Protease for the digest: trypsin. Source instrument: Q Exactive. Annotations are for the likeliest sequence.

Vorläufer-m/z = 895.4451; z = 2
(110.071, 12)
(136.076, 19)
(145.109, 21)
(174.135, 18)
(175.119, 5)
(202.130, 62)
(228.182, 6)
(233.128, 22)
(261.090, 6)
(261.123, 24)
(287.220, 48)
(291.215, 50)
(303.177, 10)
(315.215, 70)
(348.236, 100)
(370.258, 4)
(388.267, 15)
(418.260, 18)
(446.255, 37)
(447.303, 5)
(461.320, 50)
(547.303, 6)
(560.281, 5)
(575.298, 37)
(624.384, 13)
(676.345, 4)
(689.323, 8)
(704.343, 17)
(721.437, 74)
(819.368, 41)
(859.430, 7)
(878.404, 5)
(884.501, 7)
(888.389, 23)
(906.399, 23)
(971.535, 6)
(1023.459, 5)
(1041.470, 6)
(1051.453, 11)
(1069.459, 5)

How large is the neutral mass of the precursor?
Neutral mass: 1788.876 Da; formula: (m/z − 1.00728) × 2.

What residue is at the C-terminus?
Lysine (K).

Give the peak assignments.
291.215 = y1 | 348.236 = y2 | 461.320 = y3 | 624.384 = y4 | 721.437 = y5 | 884.501 = y6 | 971.535 = y7 | 202.130 = b1 | 315.215 = b2 | 446.255 = b3 | 575.298 = b4 | 704.343 = b5 | 819.368 = b6 | 906.399 = b7 | 1069.459 = b8 | 888.389 = b7-H2O | 1051.453 = b8-H2O | 174.135 = a1 | 287.220 = a2 | 418.260 = a3 | 547.303 = a4 | 676.345 = a5 | 878.404 = a7 | 1041.470 = a8 | 233.128 = internal YP-CO | 261.090 = internal ME | 261.123 = internal YP | 136.076 = imm. Y | 145.109 = tag ion

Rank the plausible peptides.
(itraq4)-GIMEEDSYPYIGK(itraq4)
Match probability: 99%

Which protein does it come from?
Pro-cathepsin H (Ctsh, P49935), residues 196 to 208.

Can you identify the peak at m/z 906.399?
The m/z 906.399 peak is b7, meaning the first 7 residues (GIMEEDS), charge 1+.